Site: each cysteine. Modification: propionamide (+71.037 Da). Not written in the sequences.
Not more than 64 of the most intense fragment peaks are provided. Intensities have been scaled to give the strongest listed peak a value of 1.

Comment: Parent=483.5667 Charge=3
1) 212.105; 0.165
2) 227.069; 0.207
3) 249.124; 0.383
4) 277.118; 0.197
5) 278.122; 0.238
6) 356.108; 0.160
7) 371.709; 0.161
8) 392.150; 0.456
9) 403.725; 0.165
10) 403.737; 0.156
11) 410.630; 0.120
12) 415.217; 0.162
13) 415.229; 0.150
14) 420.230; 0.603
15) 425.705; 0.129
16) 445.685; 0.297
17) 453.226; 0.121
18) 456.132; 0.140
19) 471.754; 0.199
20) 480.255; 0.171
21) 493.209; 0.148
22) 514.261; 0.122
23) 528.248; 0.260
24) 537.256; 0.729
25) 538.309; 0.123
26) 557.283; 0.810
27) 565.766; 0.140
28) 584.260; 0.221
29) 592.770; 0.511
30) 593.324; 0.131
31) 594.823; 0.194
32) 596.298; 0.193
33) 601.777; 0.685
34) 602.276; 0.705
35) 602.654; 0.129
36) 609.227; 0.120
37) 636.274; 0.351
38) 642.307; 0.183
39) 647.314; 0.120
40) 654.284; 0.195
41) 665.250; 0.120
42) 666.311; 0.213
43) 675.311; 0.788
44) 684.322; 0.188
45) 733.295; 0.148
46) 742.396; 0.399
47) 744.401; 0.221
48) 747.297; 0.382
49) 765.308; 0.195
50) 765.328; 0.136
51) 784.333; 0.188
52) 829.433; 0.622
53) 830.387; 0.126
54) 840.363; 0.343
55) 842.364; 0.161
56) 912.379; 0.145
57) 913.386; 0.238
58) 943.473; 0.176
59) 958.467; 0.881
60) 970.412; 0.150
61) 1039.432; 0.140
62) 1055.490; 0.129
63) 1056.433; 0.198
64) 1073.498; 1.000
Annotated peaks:
  1073.498 y9
  958.467 y8
  557.283 y4
  675.311 y11^2
  537.256 y9^2
  602.276 y10^2 iso1
  601.777 y10^2
  829.433 y7
  420.230 y3
  592.770 y10-H2O^2
  742.396 y6
  249.124 FE-CO internal
  528.248 y9-H2O^2
  666.311 y11-H2O^2
  277.118 FE internal
  415.217 y7^2
  371.709 y6^2
  1055.490 y9-H2O
Proposed peptide: VFEDESGKHWSK
ID confidence: firm
Mass error: +3.5 ppm
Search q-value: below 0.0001
Organism: Homo sapiens
Precursor neutral mass: 1447.678 Da
Order not fixed by the main ion series: G7-K8, W10-K12

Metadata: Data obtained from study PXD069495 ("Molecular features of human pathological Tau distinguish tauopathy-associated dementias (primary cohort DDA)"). The sample derives from Homo sapiens. Sample details: material: cerebral cortex; clinical group: Alzheimer disease; extract: sarkosyl-insoluble fraction. The proteins underwent trypsin digestion. Run on timsTOF Pro.